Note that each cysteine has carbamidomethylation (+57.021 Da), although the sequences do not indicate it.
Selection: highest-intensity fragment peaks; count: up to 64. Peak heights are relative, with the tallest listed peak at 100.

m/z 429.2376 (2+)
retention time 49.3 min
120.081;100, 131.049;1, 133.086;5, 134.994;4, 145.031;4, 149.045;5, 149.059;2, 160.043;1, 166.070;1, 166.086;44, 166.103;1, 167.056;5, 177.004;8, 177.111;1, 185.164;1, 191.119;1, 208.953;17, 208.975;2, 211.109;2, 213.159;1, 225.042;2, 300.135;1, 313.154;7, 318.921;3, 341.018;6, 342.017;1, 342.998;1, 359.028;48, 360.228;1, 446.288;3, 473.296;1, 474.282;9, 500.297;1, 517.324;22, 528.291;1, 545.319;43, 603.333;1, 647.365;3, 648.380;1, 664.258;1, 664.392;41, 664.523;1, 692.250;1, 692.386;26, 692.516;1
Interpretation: RLGFAFF (80%)
Peak identities:
120.08,Imm-F
166.09,y1
313.15,y2
446.29,a4
474.28,b4
517.32,a5
528.29,b5-NH3
545.32,b5
664.39,a6
692.39,b6

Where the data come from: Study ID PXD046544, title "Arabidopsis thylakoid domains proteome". Sample species: Arabidopsis thaliana. Experimental condition: strain: Col-0; genotype: wild type; material: thylakoid stroma lamellae fraction. Proteins were cut into peptides with trypsin. MS instrument: Q Exactive | fragmentation: HCD.